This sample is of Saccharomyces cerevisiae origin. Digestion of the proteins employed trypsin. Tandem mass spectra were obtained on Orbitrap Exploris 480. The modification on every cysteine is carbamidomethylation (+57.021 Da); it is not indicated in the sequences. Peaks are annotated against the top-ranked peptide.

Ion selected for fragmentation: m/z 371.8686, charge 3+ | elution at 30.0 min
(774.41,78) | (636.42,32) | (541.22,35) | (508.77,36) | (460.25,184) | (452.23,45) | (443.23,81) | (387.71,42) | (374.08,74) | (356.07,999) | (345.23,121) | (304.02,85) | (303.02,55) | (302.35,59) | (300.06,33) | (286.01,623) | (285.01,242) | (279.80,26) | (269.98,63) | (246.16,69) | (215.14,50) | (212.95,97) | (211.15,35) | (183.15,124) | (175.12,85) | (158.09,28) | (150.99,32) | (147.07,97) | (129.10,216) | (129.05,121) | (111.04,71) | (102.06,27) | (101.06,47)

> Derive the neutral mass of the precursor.
From (m/z − 1.00728) × 3 we get 1112.584 Da.

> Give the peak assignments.
y1+ 175.12
y2+ 246.16
y3+ 345.23
y4+ 460.25
y7+ 774.41
y7++ 387.71
y8++ 452.23
y9++ 508.77
b2+ 211.15
y1-NH3+ 158.09
y4-NH3+ 443.23
a2+ 183.15
E immonium 102.06

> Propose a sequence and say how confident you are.
PLEGEKDVAR
Confidence in the match: near certain

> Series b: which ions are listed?
b2.

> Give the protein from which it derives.
L-lactate dehydrogenase (cytochrome) (CYB2, P00175), residues 285 to 294.

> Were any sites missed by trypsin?
Total missed: 1 (after K6).

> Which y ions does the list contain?
y1, y2, y3, y4, y7, y8 and y9.